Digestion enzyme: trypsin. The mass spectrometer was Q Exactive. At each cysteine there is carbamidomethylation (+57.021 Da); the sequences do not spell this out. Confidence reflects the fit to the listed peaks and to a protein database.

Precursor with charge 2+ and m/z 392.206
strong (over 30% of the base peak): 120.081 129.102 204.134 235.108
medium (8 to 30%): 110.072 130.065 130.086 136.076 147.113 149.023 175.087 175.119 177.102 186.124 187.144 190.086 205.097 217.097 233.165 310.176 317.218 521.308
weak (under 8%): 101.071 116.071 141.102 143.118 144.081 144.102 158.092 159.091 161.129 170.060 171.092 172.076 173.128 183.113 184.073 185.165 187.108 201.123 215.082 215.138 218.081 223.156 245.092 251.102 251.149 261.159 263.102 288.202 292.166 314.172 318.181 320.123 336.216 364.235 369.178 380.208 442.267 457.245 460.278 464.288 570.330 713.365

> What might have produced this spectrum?
DFGFIGK
Chance of being right: 99%
Lower-ranked matches: nothing close

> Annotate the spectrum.
F immonium 120.081 | y1-H2O 129.102 | y1-NH3 130.086 | y1 147.113 | FG-CO internal 177.102 | y2-H2O 186.124 | y2-NH3 187.108 | y2 204.134 | FG internal 205.097 | a2 235.108 | b2-H2O 245.092 | y5 2+ 261.159 | b2 263.102 | y3 317.218 | GFI internal 318.181 | b3 320.123 | y4 464.288 | y5 521.308

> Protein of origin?
Bifunctional D12/D15 fatty acid desaturase (NCU09497, Q7S008), residues 343 to 349.

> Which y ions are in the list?
y1, y2, y3, y4 and y5.